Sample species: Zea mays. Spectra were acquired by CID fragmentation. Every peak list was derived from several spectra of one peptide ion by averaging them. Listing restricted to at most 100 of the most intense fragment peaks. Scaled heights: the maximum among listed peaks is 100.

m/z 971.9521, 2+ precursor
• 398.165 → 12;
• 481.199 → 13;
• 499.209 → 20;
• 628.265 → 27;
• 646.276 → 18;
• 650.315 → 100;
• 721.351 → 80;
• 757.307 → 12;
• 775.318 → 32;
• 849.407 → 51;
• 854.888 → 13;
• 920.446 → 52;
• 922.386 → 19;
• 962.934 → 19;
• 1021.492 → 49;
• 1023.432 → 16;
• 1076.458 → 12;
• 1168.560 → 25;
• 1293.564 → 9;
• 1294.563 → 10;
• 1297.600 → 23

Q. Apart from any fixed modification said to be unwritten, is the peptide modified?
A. No, there is none to report.

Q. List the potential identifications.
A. {"AYYTFEFTAQAPNYTR": 0.99}

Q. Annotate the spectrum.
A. 398.165: b3 | 481.199: b4-H2O | 499.209: b4 | 628.265: b5-H2O | 646.276: b5 | 650.315: y5 | 721.351: y6 | 757.307: b6-H2O | 775.318: b6 | 849.407: y7 | 854.888: y14^2+ | 920.446: y8 | 922.386: b7 | 962.934: precursor-H2O^2+ | 1021.492: y9 | 1023.432: b8 | 1076.458: b9-H2O | 1168.560: y10 | 1293.564: b11 | 1294.563: b11 M+1 | 1297.600: y11

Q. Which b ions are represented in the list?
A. b3, b4, b5, b6, b7, b8 and b11.

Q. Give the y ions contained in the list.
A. y5, y6, y7, y8, y9, y10, y11 and y14.

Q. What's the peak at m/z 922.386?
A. m/z 922.386 is labelled b7, which refers to the first 7 residues (AYYTFEF), charge 1+.

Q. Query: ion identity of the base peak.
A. m/z 650.315 is due to y5, that is, the last 5 residues (PNYTR), charge 1+.